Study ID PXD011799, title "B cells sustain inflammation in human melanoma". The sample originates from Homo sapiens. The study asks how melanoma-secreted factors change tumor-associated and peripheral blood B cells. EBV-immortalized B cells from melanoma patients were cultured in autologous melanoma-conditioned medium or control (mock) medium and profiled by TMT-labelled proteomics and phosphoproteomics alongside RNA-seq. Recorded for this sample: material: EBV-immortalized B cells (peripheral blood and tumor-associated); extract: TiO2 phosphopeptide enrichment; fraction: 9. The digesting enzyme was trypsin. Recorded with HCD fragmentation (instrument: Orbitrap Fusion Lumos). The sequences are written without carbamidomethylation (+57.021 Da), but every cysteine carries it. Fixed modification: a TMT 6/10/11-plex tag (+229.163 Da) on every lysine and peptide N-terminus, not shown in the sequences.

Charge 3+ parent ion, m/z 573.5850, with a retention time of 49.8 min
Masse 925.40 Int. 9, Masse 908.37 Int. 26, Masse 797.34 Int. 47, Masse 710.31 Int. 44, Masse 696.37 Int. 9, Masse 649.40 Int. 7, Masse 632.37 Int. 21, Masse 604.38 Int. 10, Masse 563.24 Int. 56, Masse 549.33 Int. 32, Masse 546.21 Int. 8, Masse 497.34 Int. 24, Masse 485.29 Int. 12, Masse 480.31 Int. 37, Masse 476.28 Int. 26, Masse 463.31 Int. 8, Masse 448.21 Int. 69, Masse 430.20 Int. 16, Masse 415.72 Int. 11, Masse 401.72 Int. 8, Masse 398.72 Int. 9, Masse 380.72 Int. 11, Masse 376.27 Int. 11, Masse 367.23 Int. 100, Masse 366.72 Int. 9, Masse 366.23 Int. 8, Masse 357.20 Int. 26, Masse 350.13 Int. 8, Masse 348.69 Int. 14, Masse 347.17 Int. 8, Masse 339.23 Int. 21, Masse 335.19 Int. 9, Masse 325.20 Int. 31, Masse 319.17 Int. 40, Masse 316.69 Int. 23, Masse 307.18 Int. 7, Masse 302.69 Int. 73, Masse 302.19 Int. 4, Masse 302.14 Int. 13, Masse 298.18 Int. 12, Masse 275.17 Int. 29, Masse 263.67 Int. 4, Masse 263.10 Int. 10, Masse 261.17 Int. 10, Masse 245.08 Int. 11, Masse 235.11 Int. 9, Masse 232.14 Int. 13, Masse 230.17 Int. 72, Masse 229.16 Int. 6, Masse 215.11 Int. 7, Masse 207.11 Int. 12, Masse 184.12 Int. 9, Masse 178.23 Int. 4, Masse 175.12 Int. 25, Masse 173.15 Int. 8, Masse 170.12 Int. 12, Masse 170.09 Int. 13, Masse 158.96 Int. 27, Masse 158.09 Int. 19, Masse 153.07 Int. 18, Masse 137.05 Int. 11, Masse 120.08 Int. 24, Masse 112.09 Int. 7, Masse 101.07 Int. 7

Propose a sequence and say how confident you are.
HLS[Phospho]M[Oxidation]QSFDESGR
Reliability: very strong
Other contenders: nothing close

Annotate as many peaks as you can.
immonium Q 101.07, immonium R-17 112.09, immonium F 120.08, y1-17 158.09, y1 175.12, b1^2 184.12, int SF-28 207.11, y2-17 215.11, tag ion 230.17, y2 232.14, int SF 235.11, int DE 245.08, int FD 263.10, b3-98^2 275.17, y3-17 302.14, y3 319.17, a1 339.23, b4-98^2 348.69, int SFD 350.13, b1 367.23, y4-18 430.20, y4 448.21, b2 480.31, y5-17 546.21, b3-98 549.33, y5 563.24, b4-98 696.37, y6 710.31, y7 797.34, y8-17 908.37, y8 925.40

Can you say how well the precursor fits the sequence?
The calculated m/z equals 573.5851; accordingly, the error equals -0.1 ppm.